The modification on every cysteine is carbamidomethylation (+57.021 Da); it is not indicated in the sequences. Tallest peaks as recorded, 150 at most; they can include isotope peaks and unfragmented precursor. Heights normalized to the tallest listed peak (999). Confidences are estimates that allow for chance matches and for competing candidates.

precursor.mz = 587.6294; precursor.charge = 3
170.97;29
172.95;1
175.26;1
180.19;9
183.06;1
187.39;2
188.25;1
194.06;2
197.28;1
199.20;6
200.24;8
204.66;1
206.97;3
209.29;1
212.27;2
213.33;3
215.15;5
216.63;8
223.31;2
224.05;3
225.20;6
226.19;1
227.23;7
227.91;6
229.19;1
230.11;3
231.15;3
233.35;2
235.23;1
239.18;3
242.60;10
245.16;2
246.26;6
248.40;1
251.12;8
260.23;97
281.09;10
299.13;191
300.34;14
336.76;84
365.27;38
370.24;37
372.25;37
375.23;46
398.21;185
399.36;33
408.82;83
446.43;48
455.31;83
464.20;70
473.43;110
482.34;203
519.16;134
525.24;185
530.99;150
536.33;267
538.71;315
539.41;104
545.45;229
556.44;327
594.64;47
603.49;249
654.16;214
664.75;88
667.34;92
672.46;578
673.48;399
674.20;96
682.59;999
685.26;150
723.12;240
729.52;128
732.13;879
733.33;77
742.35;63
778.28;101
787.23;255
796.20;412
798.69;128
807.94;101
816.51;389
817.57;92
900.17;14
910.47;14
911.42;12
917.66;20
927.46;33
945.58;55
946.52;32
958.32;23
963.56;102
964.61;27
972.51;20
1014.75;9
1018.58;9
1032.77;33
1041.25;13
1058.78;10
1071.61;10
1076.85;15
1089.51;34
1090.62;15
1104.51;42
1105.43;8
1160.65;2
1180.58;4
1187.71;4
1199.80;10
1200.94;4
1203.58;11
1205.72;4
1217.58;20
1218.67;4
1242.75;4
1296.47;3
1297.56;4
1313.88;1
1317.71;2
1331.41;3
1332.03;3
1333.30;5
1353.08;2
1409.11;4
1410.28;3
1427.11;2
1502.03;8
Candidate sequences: {"GIQVGTEIM[Oxidation]SGPEADIK": "confident"}
Calculated monoisotopic mass: 1759.8662 Da
Explained intensity: 80%
Backbone bonds with an ion: 14 of 16
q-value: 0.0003
Protein match: Large ribosomal subunit protein uL2 (rplB, P42919)
Measured neutral mass: 1759.866 Da
Assignments:
- b2, 170.97
- y2, 260.23
- b3, 299.13
- y6^2+, 336.76
- y7^2+, 365.27
- a4, 370.24
- y3, 375.23
- b4, 398.21
- b4 M+1, 399.36
- y8^2+, 408.82
- y4, 446.43
- b5, 455.31
- b9-H2O^2+, 464.20
- b9^2+ or y9-H2O^2+, 473.43
- y9^2+, 482.34
- b11-H2O^2+, 536.33
- y10^2+, 538.71
- b11^2+, 545.45
- b6, 556.44
- y11^2+, 603.49
- y12^2+, 654.16
- b7-H2O, 667.34
- y6, 672.46
- y13^2+, 682.59
- b7 or b14-H2O^2+, 685.26
- y14-H2O^2+, 723.12
- y7, 729.52
- y14^2+, 732.13
- b15-H2O^2+, 742.35
- y15-H2O^2+, 787.23
- y15^2+, 796.20
- b8, 798.69
- b16^2+, 807.94
- y8, 816.51
- y8 M+1, 817.57
- b9-H2O, 927.46
- b9, 945.58
- y9, 963.56
- y9 M+1, 964.61
- b10, 1032.77
- b11, 1089.51
- b11 M+1, 1090.62

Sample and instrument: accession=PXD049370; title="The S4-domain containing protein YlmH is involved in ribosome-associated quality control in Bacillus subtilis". The sample was prepared from Bacillus subtilis subsp. subtilis str. 168. The sample: strain: 168; material: cells; medium: LB; extract: anti-FLAG affinity pull-down, in-gel tryptic digest. Protease: trypsin. The instrument was Q Exactive Plus. The fragment scans are low resolution (about ±0.5 m/z).